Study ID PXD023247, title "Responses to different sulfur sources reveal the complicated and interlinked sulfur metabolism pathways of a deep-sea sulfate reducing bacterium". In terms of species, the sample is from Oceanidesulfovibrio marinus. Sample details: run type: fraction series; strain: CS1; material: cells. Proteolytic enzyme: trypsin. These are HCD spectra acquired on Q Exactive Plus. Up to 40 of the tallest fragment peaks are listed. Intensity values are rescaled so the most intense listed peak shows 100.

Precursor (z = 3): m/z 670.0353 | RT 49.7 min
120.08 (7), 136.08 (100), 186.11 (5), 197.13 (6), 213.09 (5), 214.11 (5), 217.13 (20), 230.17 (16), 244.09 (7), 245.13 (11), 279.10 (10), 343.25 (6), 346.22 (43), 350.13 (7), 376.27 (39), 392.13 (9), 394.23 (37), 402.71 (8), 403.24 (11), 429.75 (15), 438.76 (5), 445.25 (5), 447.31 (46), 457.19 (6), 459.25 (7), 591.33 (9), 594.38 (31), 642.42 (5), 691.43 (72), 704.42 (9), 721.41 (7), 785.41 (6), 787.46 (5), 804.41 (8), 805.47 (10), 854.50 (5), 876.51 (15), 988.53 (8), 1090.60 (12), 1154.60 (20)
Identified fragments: 376.27 = y1, 447.31 = y2, 594.38 = y3, 691.43 = y4, 346.22 = y4 2+, 854.50 = y5, 343.25 = b1, 591.33 = b3, 704.42 = b4, 805.47 = b5, 876.51 = b6, 1154.60 = b8, 787.46 = b5-H2O, 1090.60 = b8-CH4SO, 217.13 = PF-CO internal, 245.13 = PF internal, 279.10 = YD internal, 350.13 = AYD internal, 120.08 = Imm-F, 136.08 = Imm-Y, 230.17 = cleaved tag
Putative peptide: [+229.1629]-ITM[+15.9949]LTAYDYPFAK[+229.1629]
How sure: 99%
Mods: a TMT 6/10/11-plex tag on the N-terminus, oxidation on M3 and a TMT 6/10/11-plex tag on K13 | Chemical formula: C89[13C]8H148N16[15N]2O25S | Calculated monoisotopic mass: 2007.0793 Da | Mass error: +2.4 ppm | Protein match: 3-methyl-2-oxobutanoate hydroxymethyltransferase (panB, A0A6P1Z9Z6) | Protein's organism: Oceanidesulfovibrio marinus | Stretches of unproven order: T2-M3, Y7-D8